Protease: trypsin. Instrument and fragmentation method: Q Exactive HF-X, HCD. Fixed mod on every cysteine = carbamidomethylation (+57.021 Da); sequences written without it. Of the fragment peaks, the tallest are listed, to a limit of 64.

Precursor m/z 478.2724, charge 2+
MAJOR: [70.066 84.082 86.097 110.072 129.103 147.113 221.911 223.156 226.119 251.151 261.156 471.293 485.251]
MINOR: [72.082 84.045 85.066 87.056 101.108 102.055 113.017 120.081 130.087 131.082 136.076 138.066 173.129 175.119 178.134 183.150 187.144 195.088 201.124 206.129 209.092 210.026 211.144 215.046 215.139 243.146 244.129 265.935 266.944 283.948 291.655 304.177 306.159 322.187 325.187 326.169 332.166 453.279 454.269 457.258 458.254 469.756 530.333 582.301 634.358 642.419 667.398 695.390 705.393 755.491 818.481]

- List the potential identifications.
    HLAYPINK - very strong, 99%

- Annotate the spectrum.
  imm(P) 70.07 | imm(K-NH3) 84.08 | imm(L/I) 86.10 | imm(N) 87.06 | imm(K) 101.11 | imm(H) 110.07 | y1-H2O 129.10 | y1-NH3 130.09 | imm(Y) 136.08 | y1 147.11 | PI-CO internal 183.15 | PI internal 211.14 | a2 223.16 | y2-H2O 243.15 | y2-NH3 244.13 | b2 251.15 | y2 261.16 | b5^2+ 291.66 | b3-H2O 304.18 | b3 322.19 | PIN internal 325.19 | y4-NH3 454.27 | a4 457.26 | p-NH3^2+ 469.76 | y4 471.29 | b4 485.25 | b5 582.30 | y5 634.36 | a6 667.40 | b6 695.39 | y6 705.39 | y7 818.48

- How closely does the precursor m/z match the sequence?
  Computed m/z 478.2716, giving +1.6 ppm error.

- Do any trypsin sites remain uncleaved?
  None present.